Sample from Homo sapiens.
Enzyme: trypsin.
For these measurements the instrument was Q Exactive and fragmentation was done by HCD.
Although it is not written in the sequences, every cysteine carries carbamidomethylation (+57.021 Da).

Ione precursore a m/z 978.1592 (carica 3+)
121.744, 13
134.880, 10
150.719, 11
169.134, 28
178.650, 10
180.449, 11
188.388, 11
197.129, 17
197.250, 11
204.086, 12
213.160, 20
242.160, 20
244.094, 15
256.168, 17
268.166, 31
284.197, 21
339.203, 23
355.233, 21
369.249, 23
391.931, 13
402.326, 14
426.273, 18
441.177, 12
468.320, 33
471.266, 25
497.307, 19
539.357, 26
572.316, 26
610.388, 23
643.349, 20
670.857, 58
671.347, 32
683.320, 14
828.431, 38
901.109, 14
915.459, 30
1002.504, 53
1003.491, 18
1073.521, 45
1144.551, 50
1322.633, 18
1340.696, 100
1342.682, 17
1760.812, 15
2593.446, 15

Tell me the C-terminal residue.
The residue is lysine (K).

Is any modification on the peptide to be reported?
Yes. Reportable: a heavy SILAC label on K33.

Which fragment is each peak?
169.134 int. PV-CO
197.129 int. PV
213.160 b2
242.160 y2
256.168 int. LAA
268.166 int. APV
284.197 b3
339.203 int. APVA
355.233 b4
369.249 int. LAAL
468.320 b5
471.266 y4
539.357 b6
572.316 y5
610.388 b7
643.349 y6
670.857 y14++
828.431 y8
915.459 y9
1002.504 y10
1073.521 y11
1144.551 y12
1340.696 y14

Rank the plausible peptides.
VLAALAASSGSSSASSSSAPVAASSGQATTQSK(+8) - high